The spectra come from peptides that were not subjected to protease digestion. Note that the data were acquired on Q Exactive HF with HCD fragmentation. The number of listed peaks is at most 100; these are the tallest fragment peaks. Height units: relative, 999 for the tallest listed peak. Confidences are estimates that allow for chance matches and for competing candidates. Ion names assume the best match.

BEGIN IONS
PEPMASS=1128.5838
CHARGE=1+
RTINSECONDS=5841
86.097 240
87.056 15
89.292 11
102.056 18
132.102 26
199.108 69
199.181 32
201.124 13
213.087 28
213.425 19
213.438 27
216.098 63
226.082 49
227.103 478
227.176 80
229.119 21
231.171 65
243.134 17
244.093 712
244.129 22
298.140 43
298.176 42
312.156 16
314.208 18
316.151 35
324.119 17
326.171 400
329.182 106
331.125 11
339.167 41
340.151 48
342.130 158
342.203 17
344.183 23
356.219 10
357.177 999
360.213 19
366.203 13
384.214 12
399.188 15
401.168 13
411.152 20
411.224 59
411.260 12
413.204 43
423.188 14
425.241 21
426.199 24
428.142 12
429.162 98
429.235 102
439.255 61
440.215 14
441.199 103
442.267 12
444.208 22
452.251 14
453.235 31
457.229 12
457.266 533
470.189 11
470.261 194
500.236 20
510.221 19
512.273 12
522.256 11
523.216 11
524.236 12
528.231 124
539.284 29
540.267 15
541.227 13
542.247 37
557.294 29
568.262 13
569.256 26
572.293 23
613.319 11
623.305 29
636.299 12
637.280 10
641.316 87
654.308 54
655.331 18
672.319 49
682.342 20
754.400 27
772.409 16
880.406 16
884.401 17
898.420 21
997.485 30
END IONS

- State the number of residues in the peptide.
  Number of residues: 10.

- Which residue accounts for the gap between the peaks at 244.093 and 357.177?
  The step is 113.084; leucine or isoleucine (L/I) has residue mass 113.084 and matches it.

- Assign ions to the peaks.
  132.102 -> y1 +L, 231.171 -> y2 +V, 360.213 -> y3 +E, 457.266 -> y4 +P, 572.293 -> y5 +D, 772.409 -> y7 +LS, 244.093 -> b2 +NE, 357.177 -> b3 +I, 470.261 -> b4 +L, 557.294 -> b5 +S, 672.319 -> b6 +D, 898.420 -> b8 +PE, 997.485 -> b9 +V, 342.203 -> y3-H2O, 439.255 -> y4-H2O, 641.316 -> y6-H2O, 754.400 -> y7-H2O, 539.284 -> b5-H2O, 540.267 -> b5-NH3, 654.308 -> b6-H2O, 880.406 -> b8-H2O, 87.056 -> a1, 216.098 -> a2, 329.182 -> a3, 442.267 -> a4, 199.108 -> internal-PE-CO, 199.181 -> internal-IL-CO, 201.124 -> internal-LS, 213.087 -> internal-DP, 227.103 -> internal-PE, 227.176 -> internal-IL, 229.119 -> internal-EV, 243.134 -> internal-EI, 298.140 -> internal-LSD-H2O, 314.208 -> internal-ILS, 316.151 -> internal-LSD, 324.119 -> internal-DPE-H2O, 326.171 -> internal-PEV, 342.130 -> internal-DPE, 356.219 -> internal-EIL, 413.204 -> internal-LSDP, 429.162 -> internal-SDPE, 429.235 -> internal-ILSD, 441.199 -> internal-DPEV, 86.097 -> Imm-L/I, 102.056 -> Imm-E

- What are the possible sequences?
  NEILSDPEVL
Assignment confidence: 99%
Alternatives: none in contention